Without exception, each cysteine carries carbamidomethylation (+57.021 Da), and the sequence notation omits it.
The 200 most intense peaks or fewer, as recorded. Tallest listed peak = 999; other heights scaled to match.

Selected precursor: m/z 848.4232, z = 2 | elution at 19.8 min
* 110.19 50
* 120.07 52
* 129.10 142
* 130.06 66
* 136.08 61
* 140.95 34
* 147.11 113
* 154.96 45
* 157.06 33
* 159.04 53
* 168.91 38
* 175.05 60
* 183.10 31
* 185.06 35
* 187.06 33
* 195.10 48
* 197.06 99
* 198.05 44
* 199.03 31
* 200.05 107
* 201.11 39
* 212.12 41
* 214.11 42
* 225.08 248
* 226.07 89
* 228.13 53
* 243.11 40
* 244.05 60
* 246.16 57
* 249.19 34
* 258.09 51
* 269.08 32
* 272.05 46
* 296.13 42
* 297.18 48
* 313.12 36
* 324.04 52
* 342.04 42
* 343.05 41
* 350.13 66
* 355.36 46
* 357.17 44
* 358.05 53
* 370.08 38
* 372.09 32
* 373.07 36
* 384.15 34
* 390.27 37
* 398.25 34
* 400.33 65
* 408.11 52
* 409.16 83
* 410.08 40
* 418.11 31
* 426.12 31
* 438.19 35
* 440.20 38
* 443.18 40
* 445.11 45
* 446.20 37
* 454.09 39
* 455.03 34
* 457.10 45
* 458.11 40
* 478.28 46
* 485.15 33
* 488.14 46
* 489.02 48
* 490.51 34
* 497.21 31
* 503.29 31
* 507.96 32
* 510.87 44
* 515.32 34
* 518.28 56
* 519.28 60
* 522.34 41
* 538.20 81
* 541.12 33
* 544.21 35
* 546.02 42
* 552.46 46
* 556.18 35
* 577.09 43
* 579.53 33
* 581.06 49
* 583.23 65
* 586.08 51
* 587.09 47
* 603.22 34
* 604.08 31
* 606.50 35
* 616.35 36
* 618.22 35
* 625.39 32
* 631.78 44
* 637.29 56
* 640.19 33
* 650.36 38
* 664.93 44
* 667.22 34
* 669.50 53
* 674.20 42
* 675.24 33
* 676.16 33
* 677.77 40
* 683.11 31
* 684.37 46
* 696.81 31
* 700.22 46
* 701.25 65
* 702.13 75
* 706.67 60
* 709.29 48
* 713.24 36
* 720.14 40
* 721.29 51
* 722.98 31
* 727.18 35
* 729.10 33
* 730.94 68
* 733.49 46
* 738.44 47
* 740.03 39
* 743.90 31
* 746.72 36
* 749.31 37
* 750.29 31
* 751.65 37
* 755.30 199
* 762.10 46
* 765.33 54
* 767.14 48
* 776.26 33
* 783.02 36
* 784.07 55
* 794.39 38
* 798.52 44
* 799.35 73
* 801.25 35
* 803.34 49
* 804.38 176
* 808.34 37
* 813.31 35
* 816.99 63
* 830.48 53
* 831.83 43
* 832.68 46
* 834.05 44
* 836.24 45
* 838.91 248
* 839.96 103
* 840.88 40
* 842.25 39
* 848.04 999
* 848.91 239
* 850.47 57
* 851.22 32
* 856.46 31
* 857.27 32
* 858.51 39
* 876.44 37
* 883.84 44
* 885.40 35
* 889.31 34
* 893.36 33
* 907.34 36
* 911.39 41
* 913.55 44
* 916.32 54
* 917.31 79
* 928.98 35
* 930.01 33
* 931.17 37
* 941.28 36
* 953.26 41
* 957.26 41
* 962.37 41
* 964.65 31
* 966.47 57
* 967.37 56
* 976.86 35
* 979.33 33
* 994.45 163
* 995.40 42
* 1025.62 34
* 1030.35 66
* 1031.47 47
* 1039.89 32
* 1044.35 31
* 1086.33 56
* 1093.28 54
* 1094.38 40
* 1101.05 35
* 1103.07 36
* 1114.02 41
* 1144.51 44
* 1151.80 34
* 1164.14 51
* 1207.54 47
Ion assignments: 147.11 (y1 +K), 246.16 (y2 +V), 409.16 (y3 +Y), 538.20 (y4 +E), 637.29 (y5 +V), 765.33 (y6 +Q), 893.36 (y7 +Q), 994.45 (y8 +T), 1207.54 (y10 +NV), 200.05 (b3 +AGA), 358.05 (b5 +AS), 603.22 (b7 +MN), 702.13 (b8 +V), 803.34 (b9 +T), 228.13 (y2-H2O), 243.11 (a4), 129.10 (b2 or y1-H2O), 804.38 (y15-H2O^2 or y15-NH3^2), 136.08 (immonium Y), 995.40 (y8 13C)
Peptide: AGAASMNVTQQVEYVK
Confidence in the match: confident, 99%
Other candidates: -
PTMs: none; Chemical formula: C72H118N20O25S; Monoisotopic mass: 1694.8298 Da; Precursor mass error: +1.2 ppm; Share of listed intensity explained: 14%; Cleavages seen: 12 of 15; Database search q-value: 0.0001; Source protein: ATP-dependent RNA helicase abstrakt (abs, Q9V3C0); Protein positions: 397-412

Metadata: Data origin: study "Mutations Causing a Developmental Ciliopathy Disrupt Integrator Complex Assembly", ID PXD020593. The study covers Drosophila melanogaster and Homo sapiens. The sample: strain: S2. The peptides result from digestion with trypsin. Tandem mass spectra were obtained on Orbitrap Fusion. The fragment scans are low resolution (about ±0.5 m/z).